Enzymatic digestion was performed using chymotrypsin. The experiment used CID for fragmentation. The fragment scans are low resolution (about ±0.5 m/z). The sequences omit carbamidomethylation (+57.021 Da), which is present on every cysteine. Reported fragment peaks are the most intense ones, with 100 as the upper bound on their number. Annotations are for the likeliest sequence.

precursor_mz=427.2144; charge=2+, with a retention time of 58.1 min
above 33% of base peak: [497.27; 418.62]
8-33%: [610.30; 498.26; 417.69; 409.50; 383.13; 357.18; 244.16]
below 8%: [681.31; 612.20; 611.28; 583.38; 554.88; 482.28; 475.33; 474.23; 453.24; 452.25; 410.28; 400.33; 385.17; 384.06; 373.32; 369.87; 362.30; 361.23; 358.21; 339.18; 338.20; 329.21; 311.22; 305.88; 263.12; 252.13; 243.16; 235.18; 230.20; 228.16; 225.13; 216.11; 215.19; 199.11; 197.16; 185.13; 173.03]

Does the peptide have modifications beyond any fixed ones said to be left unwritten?
No.

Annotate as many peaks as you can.
- 173.03: b2
- 244.16: b3
- 305.88: y5²⁺
- 329.21: a4
- 339.18: b4-H2O
- 357.18: b4
- 358.21: b4+i
- 383.13: y3-NH3
- 384.06: y3-NH3+i
- 418.62: prec-H2O²⁺
- 497.27: y4
- 498.26: y4+i
- 610.30: y5
- 611.28: y5+i
- 681.31: y6

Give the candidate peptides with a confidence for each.
DGALPHPF - 99%

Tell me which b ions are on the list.
b2, b3 and b4.

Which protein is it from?
Low-density lipoprotein receptor-related protein 2 (LRP2, P98164), residues 3404 to 3411.